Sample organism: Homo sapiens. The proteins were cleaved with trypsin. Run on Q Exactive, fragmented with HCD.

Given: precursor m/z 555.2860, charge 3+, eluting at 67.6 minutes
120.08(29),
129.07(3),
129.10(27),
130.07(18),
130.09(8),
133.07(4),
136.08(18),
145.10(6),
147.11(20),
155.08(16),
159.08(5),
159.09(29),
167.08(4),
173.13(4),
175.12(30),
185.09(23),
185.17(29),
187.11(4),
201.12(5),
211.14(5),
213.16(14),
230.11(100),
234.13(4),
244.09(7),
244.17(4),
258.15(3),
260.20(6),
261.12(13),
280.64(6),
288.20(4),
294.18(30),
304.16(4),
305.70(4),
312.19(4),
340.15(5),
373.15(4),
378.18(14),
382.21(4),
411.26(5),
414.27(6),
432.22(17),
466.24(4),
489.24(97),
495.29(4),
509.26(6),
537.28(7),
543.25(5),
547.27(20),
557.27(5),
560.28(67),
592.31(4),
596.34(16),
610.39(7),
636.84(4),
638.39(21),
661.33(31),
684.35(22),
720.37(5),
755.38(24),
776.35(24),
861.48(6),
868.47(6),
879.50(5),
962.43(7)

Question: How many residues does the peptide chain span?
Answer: Its length is 14 residues.

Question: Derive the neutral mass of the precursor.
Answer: 1662.836 Da, calculated as (m/z − 1.00728) × 3.

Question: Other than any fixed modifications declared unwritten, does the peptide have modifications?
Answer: No, none.

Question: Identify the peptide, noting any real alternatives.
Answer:
1. FVTLQIWDTAGQER, probability 99%

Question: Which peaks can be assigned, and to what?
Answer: imm F 120.08 | imm W 159.09 | y1 175.12 | int(TAG) 230.11 | y5++ 280.64 | y2 304.16 | y3 432.22 | y4 489.24 | y5-NH3 543.25 | y5 560.28 | y6 661.33 | y7 776.35 | y8 962.43